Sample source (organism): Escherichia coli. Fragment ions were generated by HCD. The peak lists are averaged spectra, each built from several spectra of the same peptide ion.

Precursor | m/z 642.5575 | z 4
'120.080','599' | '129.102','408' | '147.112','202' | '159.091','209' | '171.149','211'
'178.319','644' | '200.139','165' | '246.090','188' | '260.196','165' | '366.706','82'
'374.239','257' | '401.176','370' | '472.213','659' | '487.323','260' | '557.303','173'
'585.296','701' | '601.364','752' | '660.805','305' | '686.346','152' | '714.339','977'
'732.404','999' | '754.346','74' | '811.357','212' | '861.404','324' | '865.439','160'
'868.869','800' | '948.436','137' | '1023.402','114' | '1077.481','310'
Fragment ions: 120.080 is immonium F | 129.102 is y1-H2O | 147.112 is y1 | 159.091 is immonium W | 246.090 is internal MN | 260.196 is y2 | 366.706 is y6^2+ | 374.239 is y3 | 401.176 is b3 | 472.213 is b4 | 487.323 is y4 | 557.303 is a5 | 585.296 is b5 | 601.364 is y5 | 660.805 is b11^2+ | 686.346 is a6 | 714.339 is b6 | 732.404 is y6 | 811.357 is b13^2+ | 861.404 is b7 | 868.869 is b14^2+ | 948.436 is b8 | 1077.481 is b9
Candidate: REDALEFSEKDWDDVMNLNIK
Est. probability: 0.99
Mods: none | Elemental formula: C111H171N29O39S | Intensity explained: 87% | Bond coverage: 16 of 20 | Source protein: 2-dehydro-3-deoxy-D-gluconate 5-dehydrogenase (kduD, P37769) | Residues: 98-118 | Organism: Escherichia coli